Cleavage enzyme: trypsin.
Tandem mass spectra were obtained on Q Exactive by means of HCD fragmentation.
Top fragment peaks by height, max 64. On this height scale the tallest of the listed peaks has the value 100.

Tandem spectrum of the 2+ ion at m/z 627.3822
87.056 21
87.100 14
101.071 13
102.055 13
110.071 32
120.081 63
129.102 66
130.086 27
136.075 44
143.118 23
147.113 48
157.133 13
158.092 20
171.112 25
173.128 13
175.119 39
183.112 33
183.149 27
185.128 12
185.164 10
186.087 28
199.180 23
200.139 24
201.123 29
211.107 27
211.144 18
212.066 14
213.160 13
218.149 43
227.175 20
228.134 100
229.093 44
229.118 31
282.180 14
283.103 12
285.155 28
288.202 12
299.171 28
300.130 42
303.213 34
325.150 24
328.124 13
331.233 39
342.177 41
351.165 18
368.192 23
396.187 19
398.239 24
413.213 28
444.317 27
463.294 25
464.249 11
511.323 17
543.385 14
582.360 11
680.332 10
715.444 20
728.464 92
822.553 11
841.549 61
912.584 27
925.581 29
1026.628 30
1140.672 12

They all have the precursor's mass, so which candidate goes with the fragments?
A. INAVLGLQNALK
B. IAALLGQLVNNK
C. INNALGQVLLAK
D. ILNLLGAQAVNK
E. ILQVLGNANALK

C fits best.

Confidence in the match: 0.99
Peak identities:
- b2, 228.134
- y7, 728.464
- y1-H2O, 129.102
- y8, 841.549
- y1, 147.113
- NN internal, 229.093
- y2, 218.149
- NNA internal, 300.130
- b3, 342.177
- y3, 331.233
- y10, 1026.628
- y2-NH3, 201.123
- NA internal, 186.087
- NAL internal, 299.171
- b4, 413.213
- GQV internal, 285.155
- y4, 444.317
- y1-NH3, 130.086
- b2-NH3, 211.107
- y9, 912.584
- LG internal, 171.112
- LGQV internal, 398.239
- a2, 200.139
- b3-NH3, 325.150
- LG-CO internal, 143.118
- LL-CO internal, 199.180
- Imm-N, 87.056
- LL internal, 227.175
- NA-CO internal, 158.092
- b4-NH3, 396.187
- y5, 543.385
- AL-CO internal, 157.133
- VL internal, 213.160
- Imm-Q, 101.071
- y11, 1140.672
- AL internal, 185.128
- VL-CO internal, 185.164